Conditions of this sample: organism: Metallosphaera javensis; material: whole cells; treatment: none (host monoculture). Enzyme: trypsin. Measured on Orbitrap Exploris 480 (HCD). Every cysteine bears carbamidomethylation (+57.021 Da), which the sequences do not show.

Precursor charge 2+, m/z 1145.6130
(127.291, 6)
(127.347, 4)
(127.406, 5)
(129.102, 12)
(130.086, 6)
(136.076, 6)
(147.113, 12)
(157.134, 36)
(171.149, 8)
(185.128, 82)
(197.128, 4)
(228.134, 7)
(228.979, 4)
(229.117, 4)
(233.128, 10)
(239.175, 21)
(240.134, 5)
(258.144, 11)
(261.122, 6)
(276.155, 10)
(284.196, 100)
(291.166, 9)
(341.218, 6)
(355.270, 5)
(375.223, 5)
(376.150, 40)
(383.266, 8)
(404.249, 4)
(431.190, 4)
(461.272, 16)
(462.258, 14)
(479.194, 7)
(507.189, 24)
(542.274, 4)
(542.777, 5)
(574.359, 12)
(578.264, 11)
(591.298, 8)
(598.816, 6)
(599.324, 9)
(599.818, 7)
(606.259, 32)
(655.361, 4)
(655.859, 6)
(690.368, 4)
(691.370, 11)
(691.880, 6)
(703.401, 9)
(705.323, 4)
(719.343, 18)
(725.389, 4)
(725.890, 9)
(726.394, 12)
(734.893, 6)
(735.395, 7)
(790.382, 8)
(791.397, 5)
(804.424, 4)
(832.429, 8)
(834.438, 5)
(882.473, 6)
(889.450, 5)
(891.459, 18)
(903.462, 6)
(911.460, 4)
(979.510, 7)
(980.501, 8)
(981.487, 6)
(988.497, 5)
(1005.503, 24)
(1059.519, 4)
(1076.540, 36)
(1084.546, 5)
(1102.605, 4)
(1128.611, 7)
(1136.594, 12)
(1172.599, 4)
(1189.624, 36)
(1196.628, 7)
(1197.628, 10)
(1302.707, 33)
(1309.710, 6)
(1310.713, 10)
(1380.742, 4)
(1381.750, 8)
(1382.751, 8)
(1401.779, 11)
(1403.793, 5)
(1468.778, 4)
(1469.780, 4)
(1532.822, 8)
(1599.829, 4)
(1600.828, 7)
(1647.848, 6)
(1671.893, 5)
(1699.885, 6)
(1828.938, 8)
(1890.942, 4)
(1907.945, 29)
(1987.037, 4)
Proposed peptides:
- ALVVPYDMVILANGMELGLGSK (confident, 99%)
PTMs: none
Monoisotopic mass: 2289.2113 Da
Share of listed intensity explained: 64%
Bond coverage: 18 of 21
Stretches of unproven order: A1-L2, P5-Y6, G20-S21
Assignments:
| m/z | ion |
|---|---|
| 129.102 | y(1)-H2O |
| 130.086 | y(1)-NH3 |
| 136.076 | immonium Y |
| 147.113 | y(1) |
| 157.134 | a(2) |
| 185.128 | b(2) |
| 197.128 | int. VP |
| 228.134 | int. GLG |
| 233.128 | int. PY-CO |
| 240.134 | int. LGS-H2O |
| 258.144 | int. LGS |
| 261.122 | int. PY |
| 284.196 | b(3) |
| 291.166 | y(3) |
| 341.218 | int. LGLG |
| 355.270 | a(4) |
| 376.150 | int. PYD |
| 383.266 | b(4) |
| 404.249 | y(4) |
| 461.272 | y(5) |
| 507.189 | int. PYDM |
| 574.359 | y(6) |
| 606.259 | int. PYDMV |
| 703.401 | y(7) |
| 719.343 | int. PYDMVI |
| 834.438 | y(8) |
| 889.450 | b(8) |
| 891.459 | y(9) |
| 1005.503 | y(10) |
| 1059.519 | y(11)-NH3 |
| 1076.540 | y(11) |
| 1172.599 | y(12)-NH3 |
| 1189.624 | y(12) |
| 1302.707 | y(13) |
| 1381.750 | b(13)-H2O |
| 1382.751 | b(13)-H2O isotope |
| 1401.779 | y(14) |
| 1532.822 | y(15) |
| 1647.848 | y(16) |
| 1890.942 | y(18)-NH3 |
| 1907.945 | y(18) |